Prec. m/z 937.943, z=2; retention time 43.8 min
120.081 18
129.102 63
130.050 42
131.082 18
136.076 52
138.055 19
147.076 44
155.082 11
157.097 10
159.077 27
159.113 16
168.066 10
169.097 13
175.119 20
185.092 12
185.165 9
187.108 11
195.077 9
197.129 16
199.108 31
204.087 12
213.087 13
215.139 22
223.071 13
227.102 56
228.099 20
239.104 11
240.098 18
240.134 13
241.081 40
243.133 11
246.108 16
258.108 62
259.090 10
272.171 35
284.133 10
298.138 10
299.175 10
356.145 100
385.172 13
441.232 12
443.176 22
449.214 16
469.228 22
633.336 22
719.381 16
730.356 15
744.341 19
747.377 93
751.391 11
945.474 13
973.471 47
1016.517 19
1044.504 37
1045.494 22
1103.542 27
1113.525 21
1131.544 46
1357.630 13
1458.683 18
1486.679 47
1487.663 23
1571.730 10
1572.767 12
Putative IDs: {"RYEIANPEASPEEIEQ": "near certain"}
PTMs: none
Chemical formula: C80H123N21O31
Matched intensity: 55%
Cleavages seen: 9 of 15
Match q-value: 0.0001
Precursor neutral mass: 1873.871 Da
Peptide ends: one end was not made by the enzyme
Residues whose order the peaks leave open: R1-E3, I4-A5, P7-E8, P11-E12, I14-E15
Marked peaks: {"130.050": "y(1)-NH3", "136.076": "imm(Y)", "147.076": "y(1)", "258.108": "y(2)-H2O", "259.090": "y(2)-NH3", "298.138": "int(PEA)", "356.145": "int(PEE)", "385.172": "int(PEAS)", "443.176": "int(SPEE)", "449.214": "b(3)", "469.228": "int(PEEI)", "633.336": "b(5)", "719.381": "a(6)", "730.356": "b(6)-NH3", "744.341": "y(6)", "747.377": "b(6)", "945.474": "a(8)", "973.471": "b(8)", "1016.517": "a(9)", "1044.504": "b(9)", "1103.542": "a(10)", "1113.525": "b(10)-H2O", "1131.544": "b(10)", "1357.630": "b(12)", "1458.683": "a(13)", "1486.679": "b(13)"}

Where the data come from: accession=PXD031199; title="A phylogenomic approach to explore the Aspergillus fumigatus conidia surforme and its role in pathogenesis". Sample details: material: conidial surface peptides (trypsin shaving); medium: potato dextrose agar. The protease here was trypsin. Recorded on Q Exactive HF.